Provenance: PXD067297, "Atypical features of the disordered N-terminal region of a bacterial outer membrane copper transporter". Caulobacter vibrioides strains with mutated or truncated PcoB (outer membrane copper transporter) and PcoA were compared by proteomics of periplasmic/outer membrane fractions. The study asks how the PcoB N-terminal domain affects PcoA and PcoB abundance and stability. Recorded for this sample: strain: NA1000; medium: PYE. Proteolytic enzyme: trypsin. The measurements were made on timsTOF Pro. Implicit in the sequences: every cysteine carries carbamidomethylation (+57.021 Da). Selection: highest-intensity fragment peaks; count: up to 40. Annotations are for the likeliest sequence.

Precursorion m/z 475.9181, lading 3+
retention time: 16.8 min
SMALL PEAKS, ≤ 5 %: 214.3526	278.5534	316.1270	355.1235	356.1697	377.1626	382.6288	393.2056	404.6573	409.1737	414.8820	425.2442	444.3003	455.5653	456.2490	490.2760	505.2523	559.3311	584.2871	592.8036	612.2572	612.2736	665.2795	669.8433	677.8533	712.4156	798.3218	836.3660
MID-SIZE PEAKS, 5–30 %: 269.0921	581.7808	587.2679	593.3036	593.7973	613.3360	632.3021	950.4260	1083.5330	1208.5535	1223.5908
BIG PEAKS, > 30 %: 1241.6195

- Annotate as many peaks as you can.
  y3 444.3003, y4 559.3311, y9 1083.5330, y10(2+) 592.8036, y11 1241.6195, y12(2+) 677.8533, y5-NH3 613.3360, y6-NH3 712.4156, y7-NH3(2+) 425.2442, y10-NH3(2+) 584.2871, y11-H2O 1223.5908

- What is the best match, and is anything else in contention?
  {"ALGTCGHVADLRR": "99%"}

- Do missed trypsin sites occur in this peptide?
  No cut occurred after R12, so the count is 1.

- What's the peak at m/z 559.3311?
  m/z 559.3311, ion y4, the last 4 residues (DLRR), charge 1+.